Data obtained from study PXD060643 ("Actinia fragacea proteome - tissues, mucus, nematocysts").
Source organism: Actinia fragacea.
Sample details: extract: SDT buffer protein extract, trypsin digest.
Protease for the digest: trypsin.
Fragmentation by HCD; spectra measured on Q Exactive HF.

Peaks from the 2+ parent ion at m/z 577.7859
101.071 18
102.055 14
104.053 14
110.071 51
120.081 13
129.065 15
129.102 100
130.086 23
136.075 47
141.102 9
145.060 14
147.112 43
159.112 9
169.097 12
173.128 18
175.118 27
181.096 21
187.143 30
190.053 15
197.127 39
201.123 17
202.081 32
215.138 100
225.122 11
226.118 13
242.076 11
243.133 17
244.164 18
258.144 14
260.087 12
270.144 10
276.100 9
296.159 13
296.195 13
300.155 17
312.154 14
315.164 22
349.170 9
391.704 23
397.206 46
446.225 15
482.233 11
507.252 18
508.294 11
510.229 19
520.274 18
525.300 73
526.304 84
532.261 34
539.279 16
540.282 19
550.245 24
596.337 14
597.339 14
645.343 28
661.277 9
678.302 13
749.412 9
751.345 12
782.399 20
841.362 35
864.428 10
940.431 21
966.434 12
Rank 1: LTVYQGGSSDK
Reliability: confident, 99%
Lower-ranked matches: none close
Formula: C49H79N13O19; Theoretical neutral mass: 1153.5615 Da; Error: -3.7 ppm; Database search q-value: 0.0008; Source protein: ATP synthase F(1) complex subunit delta, mitochondrial (LOC116294842, A0A6P8HT25); Position in protein: 82-92; Observed mass: 1153.557 Da; Specificity: one end was not made by the enzyme; Order not fixed by the main ion series: L1-T2, G6-S8, S9-D10
Peaks accounted for: 147.112 [y1] | 349.170 [y3] | 550.245 [y6] | 678.302 [y7] | 841.362 [y8] | 940.431 [y9] | 215.138 [b2] | 129.102 [y1-H2O] | 130.086 [y1-NH3] | 661.277 [y7-NH3] | 197.127 [b2-H2O] | 296.195 [b3-H2O] | 187.143 [a2] | 202.081 [GGS internal] | 101.071 [Imm-Q] | 136.075 [Imm-Y]